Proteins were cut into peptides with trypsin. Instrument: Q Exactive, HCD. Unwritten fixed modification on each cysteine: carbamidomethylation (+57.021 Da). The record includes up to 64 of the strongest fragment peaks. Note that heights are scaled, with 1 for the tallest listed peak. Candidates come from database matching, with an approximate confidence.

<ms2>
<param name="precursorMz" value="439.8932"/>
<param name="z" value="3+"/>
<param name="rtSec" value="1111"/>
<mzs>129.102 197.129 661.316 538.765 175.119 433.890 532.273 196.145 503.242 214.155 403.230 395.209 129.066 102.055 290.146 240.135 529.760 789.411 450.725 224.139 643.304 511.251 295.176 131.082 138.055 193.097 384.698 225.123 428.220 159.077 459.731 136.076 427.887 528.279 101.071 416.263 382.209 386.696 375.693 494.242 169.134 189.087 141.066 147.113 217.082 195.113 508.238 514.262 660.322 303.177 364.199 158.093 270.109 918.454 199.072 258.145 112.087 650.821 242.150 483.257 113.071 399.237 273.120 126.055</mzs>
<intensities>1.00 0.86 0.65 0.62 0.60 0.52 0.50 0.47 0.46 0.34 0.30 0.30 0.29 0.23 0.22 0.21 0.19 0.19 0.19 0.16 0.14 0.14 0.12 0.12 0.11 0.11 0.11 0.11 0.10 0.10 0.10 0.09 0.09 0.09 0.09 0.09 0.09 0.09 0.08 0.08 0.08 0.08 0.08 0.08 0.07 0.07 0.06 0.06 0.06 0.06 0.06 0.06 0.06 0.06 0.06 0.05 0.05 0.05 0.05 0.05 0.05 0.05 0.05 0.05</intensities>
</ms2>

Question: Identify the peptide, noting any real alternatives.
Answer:
1. QIASEKEEIDR (99%)

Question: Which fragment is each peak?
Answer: 175.119 = y1, 290.146 = y2, 403.230 = y3, 532.273 = y4, 661.316 = y5, 789.411 = y6, 395.209 = y6++, 918.454 = y7, 459.731 = y7++, 503.242 = y8++, 538.765 = y9++, 242.150 = b2, 158.093 = y1-NH3, 273.120 = y2-NH3, 514.262 = y4-H2O, 643.304 = y5-H2O, 386.696 = y6-NH3++, 450.725 = y7-H2O++, 494.242 = y8-H2O++, 529.760 = y9-H2O++, 224.139 = b2-H2O, 225.123 = b2-NH3, 295.176 = b3-H2O, 382.209 = b4-H2O, 511.251 = b5-H2O, 384.698 = b7-H2O++, 101.071 = a1, 214.155 = a2, 433.890 = p-H2O+++, 131.082 = internal AS-CO, 141.066 = internal AS-H2O, 159.077 = internal AS, 189.087 = internal SE-CO, 199.072 = internal SE-H2O, 217.082 = internal SE, 240.135 = internal EK-H2O, 258.145 = internal EK, 102.055 = imm. E, 112.087 = imm. R-NH3

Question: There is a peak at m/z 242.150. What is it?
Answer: The peak at m/z 242.150 comes from b2, that is, the first 2 residues (QI), charge 1+.

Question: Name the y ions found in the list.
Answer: y1, y2, y3, y4, y5, y6, y7, y8 and y9.

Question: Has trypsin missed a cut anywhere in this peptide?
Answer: n = 1; after K6.